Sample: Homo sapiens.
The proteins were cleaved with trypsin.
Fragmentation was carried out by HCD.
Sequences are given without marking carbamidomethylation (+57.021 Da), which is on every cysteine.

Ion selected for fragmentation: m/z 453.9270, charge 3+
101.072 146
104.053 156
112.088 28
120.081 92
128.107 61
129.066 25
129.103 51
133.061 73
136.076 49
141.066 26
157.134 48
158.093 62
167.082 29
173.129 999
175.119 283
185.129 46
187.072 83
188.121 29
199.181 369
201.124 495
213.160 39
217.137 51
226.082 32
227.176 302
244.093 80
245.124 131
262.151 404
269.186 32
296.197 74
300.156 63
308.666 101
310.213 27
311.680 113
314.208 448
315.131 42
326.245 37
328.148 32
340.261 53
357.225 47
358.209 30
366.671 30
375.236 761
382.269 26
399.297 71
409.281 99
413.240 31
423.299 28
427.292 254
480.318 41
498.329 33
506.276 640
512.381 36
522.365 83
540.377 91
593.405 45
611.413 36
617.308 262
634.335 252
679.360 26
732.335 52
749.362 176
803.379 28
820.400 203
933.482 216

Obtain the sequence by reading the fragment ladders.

The precursor sits at m/z 453.9270 with charge 3+, so the neutral mass is 1358.759 Da.

The y ions, taken from the C-terminus, build up from water plus a proton (19.018):
y1 175.119: +156.101 = R
y2 262.151: +87.032 = S
y3 375.236: +113.085 = L/I
y4 506.276: +131.040 = M
y5 634.335: +128.059 = Q
y6 749.362: +115.027 = D
y7 820.400: +71.038 = A
y8 933.482: +113.082 = L/I
From the last y ion up to MH+: 426.28 = a gap that this step does not resolve

Starting from a proton (1.007), the b series reads from the N-terminus:
b2 201.124: +200.117 = a mass that would fit L/I + S, or T + V
b3 314.208: +113.084 = L/I
b4 427.292: +113.084 = L/I
b5 540.377: +113.085 = L/I
b6 611.413: +71.036 = A

Together the steps give (200.117 Da)LLLADQMLSR, with each open stretch written as its mass. I and L are not distinguished.

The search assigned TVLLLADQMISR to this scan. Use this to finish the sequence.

Gap 200.117 -> TV (200.116)
The whole peptide comes to 1358.759 Da, against 1358.759 measured.

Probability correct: 0.99
Labelled peaks:
y1: 175.119
y2: 262.151
y3: 375.236
y3^2: 188.121
y4: 506.276
y5: 634.335
y6: 749.362
y7: 820.400
y8: 933.482
b2: 201.124
b3: 314.208
b4: 427.292
b5: 540.377
b6: 611.413
y1-17: 158.093
y2-17: 245.124
y3-18: 357.225
y3-17: 358.209
y5-17: 617.308
y5-18^2: 308.666
y6-17: 732.335
y6-17^2: 366.671
y7-17: 803.379
b3-18: 296.197
b4-18: 409.281
b5-18: 522.365
b6-18: 593.405
a2: 173.129
a4: 399.297
a5: 512.381
internal-LA-28: 157.134
internal-LA: 185.129
internal-AD: 187.072
internal-LL-28: 199.181
internal-VL: 213.160
internal-LL: 227.176
internal-DQ: 244.093
internal-LAD: 300.156
internal-ADQ: 315.131
internal-VLL: 326.245
internal-LLL: 340.261
internal-LLAD: 413.240
immonium Q: 101.072
immonium M: 104.053
immonium R-17: 112.088